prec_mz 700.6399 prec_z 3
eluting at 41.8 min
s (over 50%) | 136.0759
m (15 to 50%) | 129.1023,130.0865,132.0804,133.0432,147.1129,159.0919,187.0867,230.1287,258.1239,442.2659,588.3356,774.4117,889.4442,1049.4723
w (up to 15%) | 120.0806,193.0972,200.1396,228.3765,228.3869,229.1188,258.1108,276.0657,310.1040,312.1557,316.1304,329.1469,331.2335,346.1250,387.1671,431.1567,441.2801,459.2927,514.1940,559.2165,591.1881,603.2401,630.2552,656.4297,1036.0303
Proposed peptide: AWEDTLDGYC[+57.0215]DWEQAIK
Confidence in the match: secure, 99%
Close rivals: none
Modifications: carbamidomethylation on C10
Formula: C93H130N22O32S
Calculated monoisotopic mass: 2098.8942 Da
Precursor mass error: +1.7 ppm
Residues whose order the peaks leave open: A1-W2, D4-T5, L6-Y9, A15-I16
Ion assignments:
147.1129  y1
331.2335  y3
459.2927  y4
588.3356  y5
774.4117  y6
889.4442  y7
1049.4723  y8
258.1239  b2
387.1671  b3
603.2401  b5
129.1023  y1-H2O
130.0865  y1-NH3
441.2801  y4-H2O
442.2659  y4-NH3
230.1287  a2
229.1188  int LD
258.1108  int EQ
276.0657  int C[+57.0215]D
316.1304  int WE
329.1469  int EQA
346.1250  int EDT
431.1567  int WED
559.2165  int DWEQ
591.1881  int C[+57.0215]DWE
133.0432  immonium C(cam)
136.0759  immonium Y
159.0919  immonium W

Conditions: Protease: trypsin. Instrument | Q Exactive.